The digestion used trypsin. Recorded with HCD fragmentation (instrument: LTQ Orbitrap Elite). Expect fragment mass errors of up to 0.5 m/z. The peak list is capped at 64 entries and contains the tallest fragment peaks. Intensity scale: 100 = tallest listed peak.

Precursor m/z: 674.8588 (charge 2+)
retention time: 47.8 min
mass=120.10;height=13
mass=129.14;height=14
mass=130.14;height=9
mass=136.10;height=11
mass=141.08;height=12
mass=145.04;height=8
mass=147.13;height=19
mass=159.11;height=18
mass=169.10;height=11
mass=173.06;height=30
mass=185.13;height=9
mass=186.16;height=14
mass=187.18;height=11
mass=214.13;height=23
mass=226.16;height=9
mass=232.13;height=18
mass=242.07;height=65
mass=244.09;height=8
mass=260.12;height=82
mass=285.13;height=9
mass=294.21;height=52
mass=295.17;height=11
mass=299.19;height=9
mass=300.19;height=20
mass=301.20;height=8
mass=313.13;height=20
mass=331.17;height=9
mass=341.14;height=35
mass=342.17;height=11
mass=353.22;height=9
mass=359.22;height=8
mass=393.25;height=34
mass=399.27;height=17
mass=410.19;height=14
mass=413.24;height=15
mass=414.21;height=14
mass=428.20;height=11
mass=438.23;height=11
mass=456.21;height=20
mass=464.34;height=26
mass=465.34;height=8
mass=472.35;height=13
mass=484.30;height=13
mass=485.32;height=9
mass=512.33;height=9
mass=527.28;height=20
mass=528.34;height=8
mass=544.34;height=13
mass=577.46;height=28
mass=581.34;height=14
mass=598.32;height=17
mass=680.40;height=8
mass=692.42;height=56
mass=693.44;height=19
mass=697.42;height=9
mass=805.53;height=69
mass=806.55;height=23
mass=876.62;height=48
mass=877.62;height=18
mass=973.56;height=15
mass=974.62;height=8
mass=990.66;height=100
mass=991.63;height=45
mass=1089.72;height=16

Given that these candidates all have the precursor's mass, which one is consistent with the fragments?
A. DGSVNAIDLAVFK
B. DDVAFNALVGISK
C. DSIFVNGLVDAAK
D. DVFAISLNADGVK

A, which is DGSVNAIDLAVFK. Matched b and y ions: 14 for A, 1 for B, 1 for C and 1 for D.

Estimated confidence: almost certain, 99%
Explained peaks: 120.10: F immonium, 129.14: y1-H2O, 145.04: a2, 147.13: y1, 173.06: b2, 232.13: a3, 242.07: b3-H2O, 260.12: b3, 294.21: y2, 331.17: a4, 341.14: b4-H2O, 359.22: b4, 393.25: y3, 456.21: b5-NH3, 464.34: y4, 465.34: y4 M+1, 527.28: b6-NH3, 528.34: b6-NH3 M+1, 544.34: b6, 577.46: y5, 692.42: y6, 693.44: y6 M+1, 805.53: y7, 806.55: y7 M+1, 876.62: y8, 877.62: y8 M+1, 973.56: y9-NH3, 974.62: y9-NH3 M+1, 990.66: y9, 991.63: y9 M+1, 1089.72: y10